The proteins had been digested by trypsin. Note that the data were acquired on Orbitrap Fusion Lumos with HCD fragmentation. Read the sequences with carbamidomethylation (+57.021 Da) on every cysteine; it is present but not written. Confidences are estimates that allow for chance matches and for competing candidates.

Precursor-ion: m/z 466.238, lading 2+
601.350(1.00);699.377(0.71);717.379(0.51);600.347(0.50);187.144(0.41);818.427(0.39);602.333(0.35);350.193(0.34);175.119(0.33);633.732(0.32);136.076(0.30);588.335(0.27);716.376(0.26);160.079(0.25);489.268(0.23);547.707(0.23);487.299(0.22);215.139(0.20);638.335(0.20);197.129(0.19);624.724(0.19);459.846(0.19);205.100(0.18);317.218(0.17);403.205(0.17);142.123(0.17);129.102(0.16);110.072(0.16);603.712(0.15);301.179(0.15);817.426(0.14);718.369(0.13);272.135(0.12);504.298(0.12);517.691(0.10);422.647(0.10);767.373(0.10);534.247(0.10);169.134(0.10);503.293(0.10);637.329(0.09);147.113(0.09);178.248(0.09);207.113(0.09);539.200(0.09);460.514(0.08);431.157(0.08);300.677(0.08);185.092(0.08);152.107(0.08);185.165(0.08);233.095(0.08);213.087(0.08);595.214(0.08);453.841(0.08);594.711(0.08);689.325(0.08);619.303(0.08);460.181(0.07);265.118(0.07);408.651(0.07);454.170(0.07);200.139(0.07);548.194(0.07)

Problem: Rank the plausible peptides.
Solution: MTPDQLAR (confidence 98%)

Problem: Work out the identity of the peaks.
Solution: y1 = 175.119; a2 = 205.100; b2 = 233.095; y6++ = 350.193; y4 = 487.299; y6 = 699.377

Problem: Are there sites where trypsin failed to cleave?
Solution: Missed cleavages: none.

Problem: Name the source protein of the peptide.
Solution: ABC transporter related protein (Moth_2354, Q2RG00), residues 76 to 83; it is shared, with other genes numbering 1.

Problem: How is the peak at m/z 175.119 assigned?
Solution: m/z: 175.119 | Ion: y1 | Description: the last residue (R), charge 1+

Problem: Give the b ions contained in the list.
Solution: b2.